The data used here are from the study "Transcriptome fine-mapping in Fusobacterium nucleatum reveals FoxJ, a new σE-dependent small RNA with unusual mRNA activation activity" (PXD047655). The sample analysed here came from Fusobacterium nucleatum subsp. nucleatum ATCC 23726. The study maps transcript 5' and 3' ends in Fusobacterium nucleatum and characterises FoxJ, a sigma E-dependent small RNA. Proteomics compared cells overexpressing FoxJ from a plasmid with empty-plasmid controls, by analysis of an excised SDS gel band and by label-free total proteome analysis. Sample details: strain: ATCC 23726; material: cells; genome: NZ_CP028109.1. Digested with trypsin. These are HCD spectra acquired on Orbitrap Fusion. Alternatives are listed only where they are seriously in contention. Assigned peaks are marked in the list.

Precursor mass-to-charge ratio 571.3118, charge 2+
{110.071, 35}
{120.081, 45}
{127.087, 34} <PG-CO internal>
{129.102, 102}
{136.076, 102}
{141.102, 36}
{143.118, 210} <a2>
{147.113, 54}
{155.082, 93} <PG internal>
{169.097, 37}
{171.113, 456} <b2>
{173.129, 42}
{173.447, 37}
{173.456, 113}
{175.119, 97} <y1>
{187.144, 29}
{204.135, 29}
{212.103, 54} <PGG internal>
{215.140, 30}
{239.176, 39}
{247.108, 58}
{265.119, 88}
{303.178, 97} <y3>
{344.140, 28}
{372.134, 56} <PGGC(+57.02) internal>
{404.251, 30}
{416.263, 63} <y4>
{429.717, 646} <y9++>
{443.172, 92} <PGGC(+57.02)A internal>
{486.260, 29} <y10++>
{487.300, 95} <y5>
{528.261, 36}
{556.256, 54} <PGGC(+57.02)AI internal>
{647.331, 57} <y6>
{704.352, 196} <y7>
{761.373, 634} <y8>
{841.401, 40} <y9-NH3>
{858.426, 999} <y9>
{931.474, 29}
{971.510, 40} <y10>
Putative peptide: VALPGGC(+57.02)AIGAR 99%
Mods: carbamidomethylation on C7 | Elemental formula: C48H84N16O14S | Theoretical neutral mass: 1140.6074 Da | Precursor mass error: +1.5 ppm | Explained intensity: 80% | Cleavages seen: 9 of 11 | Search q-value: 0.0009 | Precursor neutral mass: 1140.609 Da